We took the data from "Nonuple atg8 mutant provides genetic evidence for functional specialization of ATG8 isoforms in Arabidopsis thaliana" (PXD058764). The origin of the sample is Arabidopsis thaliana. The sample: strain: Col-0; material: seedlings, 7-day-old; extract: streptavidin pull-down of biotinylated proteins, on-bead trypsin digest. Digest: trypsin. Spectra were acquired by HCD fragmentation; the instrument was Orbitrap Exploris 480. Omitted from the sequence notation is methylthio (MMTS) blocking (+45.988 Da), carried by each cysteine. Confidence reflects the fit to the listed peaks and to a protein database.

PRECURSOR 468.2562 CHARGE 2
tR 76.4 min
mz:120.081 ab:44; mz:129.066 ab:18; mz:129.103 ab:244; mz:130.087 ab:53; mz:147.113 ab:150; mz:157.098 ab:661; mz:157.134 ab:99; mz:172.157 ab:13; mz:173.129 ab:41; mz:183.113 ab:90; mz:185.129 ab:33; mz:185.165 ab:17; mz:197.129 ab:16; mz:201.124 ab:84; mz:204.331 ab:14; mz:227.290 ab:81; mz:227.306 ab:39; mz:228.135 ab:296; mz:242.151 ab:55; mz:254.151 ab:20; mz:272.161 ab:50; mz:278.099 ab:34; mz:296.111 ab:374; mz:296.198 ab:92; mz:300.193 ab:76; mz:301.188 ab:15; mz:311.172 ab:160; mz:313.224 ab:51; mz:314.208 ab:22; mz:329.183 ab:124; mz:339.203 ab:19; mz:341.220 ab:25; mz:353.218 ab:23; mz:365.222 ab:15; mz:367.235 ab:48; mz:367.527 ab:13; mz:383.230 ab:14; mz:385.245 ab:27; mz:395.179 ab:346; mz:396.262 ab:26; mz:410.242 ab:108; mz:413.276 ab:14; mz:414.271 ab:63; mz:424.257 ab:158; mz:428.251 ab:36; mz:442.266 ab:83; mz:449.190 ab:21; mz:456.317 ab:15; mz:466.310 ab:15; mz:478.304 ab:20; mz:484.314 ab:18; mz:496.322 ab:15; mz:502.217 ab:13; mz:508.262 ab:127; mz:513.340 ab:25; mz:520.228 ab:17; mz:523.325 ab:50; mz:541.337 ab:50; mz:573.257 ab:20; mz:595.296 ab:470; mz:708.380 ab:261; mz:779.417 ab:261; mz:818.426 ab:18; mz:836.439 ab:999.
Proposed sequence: VGALSIVCK, 99%
Chemical formula: C40H74N10O11S2 | Mass error: -0.2 ppm | Intensity explained: 85% | Cleavages seen: 8 of 8 | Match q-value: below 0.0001 | Observed mass: 934.498 Da
Fragment assignments: 129.066 = int GA; 129.103 = a2; 130.087 = y1-NH3; 147.113 = y1; 157.098 = b2; 157.134 = int AL-CO; 173.129 = int LS-CO; 183.113 = int LS-H2O; 185.129 = int AL; 201.124 = int LS; 228.135 = b3; 242.151 = int GAL; 254.151 = int ALS-H2O; 272.161 = int ALS; 278.099 = y2-H2O; 296.111 = y2; 296.198 = int LSI-H2O; 300.193 = int SIV; 313.224 = a4; 314.208 = int LSI; 329.183 = int GALS; 341.220 = b4; 385.245 = int ALSI; 395.179 = y3; 410.242 = b5-H2O; 413.276 = int LSIV; 428.251 = b5; 449.190 = int SIVC; 508.262 = y4; 513.340 = a6; 523.325 = b6-H2O; 541.337 = b6; 595.296 = y5; 708.380 = y6; 779.417 = y7; 818.426 = y8-H2O; 836.439 = y8